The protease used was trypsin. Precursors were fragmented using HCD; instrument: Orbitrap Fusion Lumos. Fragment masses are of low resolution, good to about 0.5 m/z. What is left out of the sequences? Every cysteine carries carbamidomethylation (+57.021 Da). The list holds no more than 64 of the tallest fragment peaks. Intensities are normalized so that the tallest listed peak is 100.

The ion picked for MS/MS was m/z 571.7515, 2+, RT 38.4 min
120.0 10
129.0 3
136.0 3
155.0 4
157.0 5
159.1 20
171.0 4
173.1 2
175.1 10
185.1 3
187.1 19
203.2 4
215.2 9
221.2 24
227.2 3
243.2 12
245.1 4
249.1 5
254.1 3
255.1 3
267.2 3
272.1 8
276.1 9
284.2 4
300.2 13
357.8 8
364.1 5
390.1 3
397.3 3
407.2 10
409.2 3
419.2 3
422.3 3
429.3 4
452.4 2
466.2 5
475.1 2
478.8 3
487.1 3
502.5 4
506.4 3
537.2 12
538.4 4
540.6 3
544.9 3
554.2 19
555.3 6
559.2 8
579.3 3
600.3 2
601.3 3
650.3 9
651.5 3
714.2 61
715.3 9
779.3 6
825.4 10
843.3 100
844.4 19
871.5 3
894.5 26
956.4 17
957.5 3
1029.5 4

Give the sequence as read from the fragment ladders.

For precursor m/z 571.7515 and charge 2+: neutral mass 1141.488 Da.

The y ladder begins at 19.018 (water plus a proton) and is read from the C-terminus:
y1 175.1: +156.1 = R
y2 276.1: +101.0 = T
y3 407.2: +131.1 = M
y4 554.2: +147.0 = F
y5 714.2: +160.0 = C(+57.02)
y6 843.3: +129.1 = E
y7 956.4: +113.1 = L/I
Spacing between the final y ion and MH+: 186.1 = a gap consistent with W, or A + D, or E + G, or S + V

The b series is read from the N-terminus and starts from a proton (1.007):
b? 187.1: +186.1 = a gap consistent with W, or A + D, or E + G, or S + V
b? 300.2: +113.1 = L/I

The steps fix {186.1}LECFMTR, where a mass stands for residues that they leave open. Read L as L or I.

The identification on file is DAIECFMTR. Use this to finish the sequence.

186.1 = DA (calculated 186.064)
Peptide mass: 1141.490 Da (calculated).

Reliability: firm, 99%
Fragment assignments:
175.1 → y1
276.1 → y2
407.2 → y3
554.2 → y4
714.2 → y5
843.3 → y6
422.3 → y6++
956.4 → y7
478.8 → y7++
187.1 → b2
300.2 → b3
157.0 → y1-H2O
390.1 → y3-NH3
537.2 → y4-NH3
825.4 → y6-H2O
159.1 → a2
272.1 → a3
120.0 → Imm-F
538.4 → y4-NH3 M+1
555.3 → y4 M+1
715.3 → y5 M+1
844.4 → y6 M+1
957.5 → y7 M+1